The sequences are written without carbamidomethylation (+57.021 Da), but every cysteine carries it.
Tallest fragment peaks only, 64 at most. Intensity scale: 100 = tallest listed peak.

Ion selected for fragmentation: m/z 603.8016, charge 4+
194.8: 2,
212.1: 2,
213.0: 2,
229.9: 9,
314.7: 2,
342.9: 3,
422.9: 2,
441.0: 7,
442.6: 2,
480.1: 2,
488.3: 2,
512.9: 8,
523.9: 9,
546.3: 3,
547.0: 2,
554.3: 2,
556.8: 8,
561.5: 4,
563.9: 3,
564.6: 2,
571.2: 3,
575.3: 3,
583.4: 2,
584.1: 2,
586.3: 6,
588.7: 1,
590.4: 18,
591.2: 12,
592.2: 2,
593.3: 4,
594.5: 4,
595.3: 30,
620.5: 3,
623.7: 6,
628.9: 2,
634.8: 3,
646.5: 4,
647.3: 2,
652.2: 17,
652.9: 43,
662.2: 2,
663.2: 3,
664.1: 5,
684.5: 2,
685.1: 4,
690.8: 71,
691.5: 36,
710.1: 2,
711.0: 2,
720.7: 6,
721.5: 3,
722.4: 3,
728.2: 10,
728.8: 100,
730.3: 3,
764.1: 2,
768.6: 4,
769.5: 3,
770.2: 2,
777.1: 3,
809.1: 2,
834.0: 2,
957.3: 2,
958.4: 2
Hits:
1) DNLDSTVVKDGFYTHQQIFGK (firm, 99%)
PTMs: none; Molecular formula: C108H162N28O35; Intensity explained: 40%; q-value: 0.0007; From protein: D-xylose-binding periplasmic protein (xylF, A0A1C0XEN6); Observed mass: 2411.177 Da
Marked peaks: b4++ (229.9); y13+++ (523.9); y9++ (561.5); y18+++ (690.8); b13++ (728.2); y19+++ (728.8)

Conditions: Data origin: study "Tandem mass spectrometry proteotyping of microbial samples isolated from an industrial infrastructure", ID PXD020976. Digest: trypsin. Note that the instrument was LTQ Orbitrap. Fragment masses are of low resolution, good to about 0.5 m/z.